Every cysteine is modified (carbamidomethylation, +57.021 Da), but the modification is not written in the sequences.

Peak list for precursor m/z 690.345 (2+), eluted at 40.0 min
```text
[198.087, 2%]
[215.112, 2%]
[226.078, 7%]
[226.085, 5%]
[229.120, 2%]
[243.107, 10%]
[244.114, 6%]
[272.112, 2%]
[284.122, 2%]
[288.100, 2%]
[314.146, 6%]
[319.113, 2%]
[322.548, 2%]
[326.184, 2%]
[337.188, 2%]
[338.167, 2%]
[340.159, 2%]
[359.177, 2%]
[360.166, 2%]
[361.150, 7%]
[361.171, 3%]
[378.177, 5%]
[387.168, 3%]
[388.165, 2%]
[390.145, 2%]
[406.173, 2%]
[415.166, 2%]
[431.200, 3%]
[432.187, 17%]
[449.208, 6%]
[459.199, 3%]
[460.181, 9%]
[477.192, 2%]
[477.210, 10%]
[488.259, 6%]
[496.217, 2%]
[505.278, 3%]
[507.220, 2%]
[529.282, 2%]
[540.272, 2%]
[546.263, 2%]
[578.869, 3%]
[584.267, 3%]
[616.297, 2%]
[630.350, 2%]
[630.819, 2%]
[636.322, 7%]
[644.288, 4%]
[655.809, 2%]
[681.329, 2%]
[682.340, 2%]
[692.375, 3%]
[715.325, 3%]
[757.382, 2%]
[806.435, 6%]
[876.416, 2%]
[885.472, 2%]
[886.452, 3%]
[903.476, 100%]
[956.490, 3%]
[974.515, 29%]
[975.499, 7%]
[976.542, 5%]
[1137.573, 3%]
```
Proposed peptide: GNAYAPGLMNMLK [secure, 99%]
Explained intensity: 61%
Backbone bonds with an ion: 6 of 12
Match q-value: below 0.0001
Protein match: Acyl-CoA dehydrogenase (CCNA_02215, A0A0H3C9U5)
Location: 252-264
Neutral mass: 1378.675 Da
Residues the ladder does not order: G1-A3, G7-L8, N10-K13
Peak labels:
* 903.476 = y8
* 974.515 = y9
* 477.210 = b5
* 243.107 = b3
* 460.181 = b5-NH3
* 636.322 = y5
* 806.435 = y7
* 488.259 = y4-NH3
* 226.085 = b3-NH3
* 378.177 = a4
* 644.288 = internal PGLMNM
* 886.452 = y8-NH3
* 505.278 = y4
* 459.199 = b5-H2O
* 1137.573 = y10
* 215.112 = a3
* 388.165 = b4-H2O
* 406.173 = b4
* 681.329 = precursor-H2O++
* 359.177 = internal LMN

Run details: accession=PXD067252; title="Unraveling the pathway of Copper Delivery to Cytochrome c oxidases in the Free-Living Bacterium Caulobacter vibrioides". The sample material stems from Caulobacter vibrioides NA1000. Recorded for this sample: strain: NA1000; material: whole cells. enzyme=trypsin. Instrument = timsTOF Pro.